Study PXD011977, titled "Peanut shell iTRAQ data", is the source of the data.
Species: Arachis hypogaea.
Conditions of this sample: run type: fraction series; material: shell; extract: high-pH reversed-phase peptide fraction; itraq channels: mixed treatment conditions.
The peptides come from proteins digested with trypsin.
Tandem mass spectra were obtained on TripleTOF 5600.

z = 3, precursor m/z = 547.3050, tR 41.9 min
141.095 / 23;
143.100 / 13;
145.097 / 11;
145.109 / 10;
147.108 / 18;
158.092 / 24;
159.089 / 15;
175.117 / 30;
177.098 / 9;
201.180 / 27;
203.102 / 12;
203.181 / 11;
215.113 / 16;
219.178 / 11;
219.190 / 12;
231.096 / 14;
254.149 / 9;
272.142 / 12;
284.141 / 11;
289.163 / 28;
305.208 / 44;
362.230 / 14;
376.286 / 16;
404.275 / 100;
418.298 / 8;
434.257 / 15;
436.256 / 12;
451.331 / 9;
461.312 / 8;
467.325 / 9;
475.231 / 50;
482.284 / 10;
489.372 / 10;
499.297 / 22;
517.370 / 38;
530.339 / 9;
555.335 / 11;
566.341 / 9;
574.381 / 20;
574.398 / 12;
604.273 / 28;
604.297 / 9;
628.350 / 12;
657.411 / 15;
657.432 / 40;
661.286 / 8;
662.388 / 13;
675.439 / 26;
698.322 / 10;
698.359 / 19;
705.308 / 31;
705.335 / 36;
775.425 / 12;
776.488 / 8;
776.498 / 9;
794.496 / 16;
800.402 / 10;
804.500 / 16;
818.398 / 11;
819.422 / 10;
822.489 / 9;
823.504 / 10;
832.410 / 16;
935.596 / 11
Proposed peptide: (itraq8)-VLGTFLTEGEGGR (0.99)
PTMs: an iTRAQ 8-plex tag on the N-terminus
Precursor mass error: +2.9 ppm
Matched intensity: 48%
Cleavages seen: 10 of 12
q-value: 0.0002
Residues the ladder does not order: G9-E10
Fragment matches: 158.092 -> y1-NH3 | 175.117 -> y1 | 203.102 -> int TE-CO | 215.113 -> y2-NH3 | 231.096 -> int TE | 289.163 -> y3 | 376.286 -> a1 | 404.275 -> b1 | 475.231 -> y5 | 489.372 -> a2 | 517.370 -> b2 | 574.381 -> b3 | 604.273 -> y6 | 657.432 -> b4-H2O | 675.439 -> b4 | 705.308 -> y7 | 800.402 -> y8-H2O | 804.500 -> b5-H2O | 818.398 -> y8 | 822.489 -> b5 | 935.596 -> b6